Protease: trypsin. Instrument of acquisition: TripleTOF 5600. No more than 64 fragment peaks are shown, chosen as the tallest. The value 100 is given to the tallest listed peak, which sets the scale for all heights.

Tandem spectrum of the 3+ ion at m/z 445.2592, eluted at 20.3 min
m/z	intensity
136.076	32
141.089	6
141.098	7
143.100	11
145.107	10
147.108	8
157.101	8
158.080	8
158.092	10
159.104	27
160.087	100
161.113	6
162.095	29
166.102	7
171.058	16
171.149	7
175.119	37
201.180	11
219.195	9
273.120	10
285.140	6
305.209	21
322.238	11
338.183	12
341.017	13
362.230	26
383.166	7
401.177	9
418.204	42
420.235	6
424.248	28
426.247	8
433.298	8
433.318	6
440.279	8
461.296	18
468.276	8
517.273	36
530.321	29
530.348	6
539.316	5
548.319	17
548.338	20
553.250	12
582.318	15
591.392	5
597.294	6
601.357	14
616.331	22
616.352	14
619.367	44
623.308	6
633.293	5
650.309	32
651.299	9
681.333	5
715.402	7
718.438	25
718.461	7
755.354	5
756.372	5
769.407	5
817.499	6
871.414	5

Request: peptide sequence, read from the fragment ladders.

For precursor m/z 445.2592 and charge 3+: neutral mass 1332.756 Da.

y ions read from the C-terminal end; the starting point is water plus a proton (19.018):
y1 175.119: +156.101 = R
y? 418.204: +243.085 = a gap that may be D + Q, or E + N, or G + W (this step gives no order)
y? 517.273: +99.069 = V
y? 616.331: +99.058 = V
y? 715.402: +99.071 = V
Mass difference, last y ion to MH+: 618.36 = a gap that may be Q + W, after taking off the terminal +304.21 (this step gives no order)

The b ions, taken from the N-terminus, build up from a proton (1.007):
b1 362.230: +361.223 = G with the terminal +304.21
b2 461.296: +99.066 = V
b3 548.338: +87.042 = S
b4 619.367: +71.029 = A
b5 718.438: +99.071 = V
b6 817.499: +99.061 = V

Sequence with mass gaps: [+304.2054]-GVSAVVV[243.085]R.

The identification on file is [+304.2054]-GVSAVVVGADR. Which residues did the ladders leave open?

- GAD: calculated 243.086, observed 243.085
Total: 1332.767 Da calculated, 1332.756 Da from the precursor.

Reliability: confident, 99%
Peak assignments:
158.09 → y1-NH3
175.12 → y1
273.12 → y2-NH3
305.21 → whole tag
362.23 → b1
401.18 → y4-NH3
418.20 → y4
433.30 → a2
461.30 → b2
517.27 → y5
530.32 → b3-H2O
548.34 → b3
601.36 → b4-H2O
616.33 → y6
619.37 → b4
715.40 → y7
718.44 → b5
769.41 → y8-NH3
817.50 → b6